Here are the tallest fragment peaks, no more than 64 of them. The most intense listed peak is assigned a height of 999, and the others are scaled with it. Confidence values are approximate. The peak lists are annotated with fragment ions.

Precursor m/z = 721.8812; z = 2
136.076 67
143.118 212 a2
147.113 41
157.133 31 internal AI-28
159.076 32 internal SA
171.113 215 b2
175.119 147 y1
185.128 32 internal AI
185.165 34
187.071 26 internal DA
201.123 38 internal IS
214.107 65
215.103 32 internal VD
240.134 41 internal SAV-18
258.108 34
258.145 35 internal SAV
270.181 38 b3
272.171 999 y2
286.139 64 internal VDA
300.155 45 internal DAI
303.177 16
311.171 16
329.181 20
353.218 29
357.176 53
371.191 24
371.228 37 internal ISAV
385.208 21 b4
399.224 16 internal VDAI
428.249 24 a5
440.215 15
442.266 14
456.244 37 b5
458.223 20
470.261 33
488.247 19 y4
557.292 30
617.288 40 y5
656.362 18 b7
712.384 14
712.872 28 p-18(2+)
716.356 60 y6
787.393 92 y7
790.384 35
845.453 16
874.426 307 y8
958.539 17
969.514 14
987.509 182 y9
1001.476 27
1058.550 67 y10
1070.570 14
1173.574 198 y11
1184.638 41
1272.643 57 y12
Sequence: AVVDAISAVETDPR
Confidence: firm
Competing matches: none
Backbone bonds with an ion: 11 of 13; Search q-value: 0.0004; Stretches of unproven order: A1-V2, T11-D12

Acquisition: Ancient dental calculus from individuals at archaeological sites in the Eastern Eurasian steppe was analysed by shotgun proteomics to detect dietary milk proteins. The aim was to date the onset of ruminant and horse dairying across about 5000 years. Conditions of this sample: organism: Homo sapiens (ancient); material: dental calculus; extract: demineralized, SP3 protein extraction. Protease: trypsin. MS/MS acquired on Q Exactive.